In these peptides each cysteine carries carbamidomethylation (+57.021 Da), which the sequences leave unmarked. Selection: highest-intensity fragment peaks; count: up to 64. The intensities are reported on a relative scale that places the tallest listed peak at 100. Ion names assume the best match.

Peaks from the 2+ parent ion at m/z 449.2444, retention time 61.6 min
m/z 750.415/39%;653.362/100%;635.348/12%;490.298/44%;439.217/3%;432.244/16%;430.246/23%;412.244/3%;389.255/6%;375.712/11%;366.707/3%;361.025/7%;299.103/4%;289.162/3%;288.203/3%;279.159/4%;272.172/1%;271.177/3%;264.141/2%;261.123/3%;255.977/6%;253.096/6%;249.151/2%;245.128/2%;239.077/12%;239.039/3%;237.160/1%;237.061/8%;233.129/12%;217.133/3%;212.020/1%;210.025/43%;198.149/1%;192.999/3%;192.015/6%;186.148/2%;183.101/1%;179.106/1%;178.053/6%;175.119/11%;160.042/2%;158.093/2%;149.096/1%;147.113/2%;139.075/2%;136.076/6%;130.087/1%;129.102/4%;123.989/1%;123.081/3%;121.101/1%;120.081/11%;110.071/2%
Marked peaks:
175.119	y(1)
288.203	y(2)
389.255	y(3)
490.298	y(4)
653.362	y(5)
750.415	y(6)
375.712	y(6)(2+)
245.128	b(2)
158.093	y(1)-17
271.177	y(2)-17
635.348	y(5)-18
366.707	y(6)-18(2+)
217.133	a(2)
233.129	internal PY-28
261.123	internal PY
120.081	Imm-F
136.076	Imm-Y
What it could be:
- FPYTTLR (very strong, 99%)
PTMs: none
Precursor error: -1.5 ppm
Explained intensity: 59%
Backbone bonds with an ion: 6 of 6
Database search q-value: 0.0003
Protein: SAC domain-containing protein (CHLRE_09g388750v5, A0A2K3DDN4)
Order taken from the database: none

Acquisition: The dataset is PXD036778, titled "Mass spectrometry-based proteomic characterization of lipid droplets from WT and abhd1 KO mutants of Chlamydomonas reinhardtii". The sample was obtained from Chlamydomonas reinhardtii. Lipid droplets were isolated from nitrogen-starved Chlamydomonas reinhardtii wild type and two abhd1 insertional knockout mutants. Label-free proteomics compares the LD protein composition between the mutants and wild type, with three replicates each. Conditions of this sample: material: isolated lipid droplets; treatment: nitrogen starvation; genotype: abhd1-1 knockout. Protease used: trypsin. Source instrument: Q Exactive HF.